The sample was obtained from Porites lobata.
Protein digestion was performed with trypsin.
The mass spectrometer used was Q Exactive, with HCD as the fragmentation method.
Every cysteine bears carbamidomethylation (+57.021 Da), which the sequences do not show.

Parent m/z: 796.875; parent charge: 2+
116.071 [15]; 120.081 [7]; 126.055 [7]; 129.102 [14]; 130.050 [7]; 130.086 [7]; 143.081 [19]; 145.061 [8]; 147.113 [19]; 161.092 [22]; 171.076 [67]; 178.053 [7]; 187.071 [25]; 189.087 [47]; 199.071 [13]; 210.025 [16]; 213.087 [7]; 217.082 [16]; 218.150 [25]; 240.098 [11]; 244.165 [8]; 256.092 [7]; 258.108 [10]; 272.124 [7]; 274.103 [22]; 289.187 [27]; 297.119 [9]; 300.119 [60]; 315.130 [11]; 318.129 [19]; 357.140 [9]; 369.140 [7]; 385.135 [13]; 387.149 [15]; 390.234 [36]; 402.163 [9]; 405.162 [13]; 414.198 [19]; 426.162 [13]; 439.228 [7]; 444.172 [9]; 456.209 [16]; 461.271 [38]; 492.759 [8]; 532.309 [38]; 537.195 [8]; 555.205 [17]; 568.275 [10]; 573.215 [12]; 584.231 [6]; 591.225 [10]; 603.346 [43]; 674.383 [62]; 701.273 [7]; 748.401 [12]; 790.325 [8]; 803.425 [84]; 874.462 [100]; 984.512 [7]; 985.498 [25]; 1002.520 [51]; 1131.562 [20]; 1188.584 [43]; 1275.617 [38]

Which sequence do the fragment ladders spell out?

For precursor m/z 796.875 and charge 2+: neutral mass 1591.735 Da.

y series, read from the C-terminus, beginning at water plus a proton (19.018):
y1 147.113: +128.095 = K
y2 218.150: +71.037 = A
y3 289.187: +71.037 = A
y4 390.234: +101.047 = T
y5 461.271: +71.037 = A
y6 532.309: +71.038 = A
y7 603.346: +71.037 = A
y8 674.383: +71.037 = A
y9 803.425: +129.042 = E
y10 874.462: +71.037 = A
y11 1002.520: +128.058 = Q
y12 1131.562: +129.042 = E
y13 1188.584: +57.022 = G
y14 1275.617: +87.033 = S
From: last y ion; to: whole peptide (MH+); difference: 317.13 = possibly M + W

b series from the N-terminal end, starting value H+ (1.007):
b2 189.087: +188.080 = possibly G + M, or S + T
b3 318.129: +129.042 = E
b4 405.162: +87.033 = S
b? 591.225: +186.063 = possibly W, or A + D, or E + G
b? 790.325: +199.100 = possibly A + Q

So far the sequence reads (188.080 Da)ESGEQAEAAAATAAK, with masses in place of the unread parts.

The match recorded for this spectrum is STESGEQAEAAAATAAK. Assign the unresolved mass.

Gap 188.080 -> ST (188.080)
Whole peptide: calculated 1591.733 Da, measured 1591.735.

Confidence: confident, 99%
Peak identities: {"y1-H2O": 129.102, "y1-NH3": 130.086, "internal-AA": 143.081, "internal-SG": 145.061, "y1": 147.113, "a2": 161.092, "b2-H2O": 171.076, "internal-GE": 187.071, "b2": 189.087, "internal-ES-H2O": 199.071, "internal-ES": 217.082, "y2": 218.150, "internal-EQ-H2O": 240.098, "internal-ESG-H2O": 256.092, "internal-EQ": 258.108, "internal-AEA": 272.124, "internal-ESG": 274.103, "y3": 289.187, "internal-GEQ-H2O": 297.119, "b3-H2O": 300.119, "internal-GEQ": 315.130, "b3": 318.129, "b4-H2O": 387.149, "y4": 390.234, "internal-SGEQ": 402.163, "b4": 405.162, "b5-H2O": 444.172, "y5": 461.271, "y11-H2O 2+": 492.759, "y6": 532.309, "b6-H2O": 573.215, "b6": 591.225, "y7": 603.346, "y8": 674.383, "b7-H2O": 701.273, "b8": 790.325, "y9": 803.425, "y10": 874.462, "y11-H2O": 984.512, "y11-NH3": 985.498, "y11": 1002.520, "y12": 1131.562, "y13": 1188.584, "y14": 1275.617}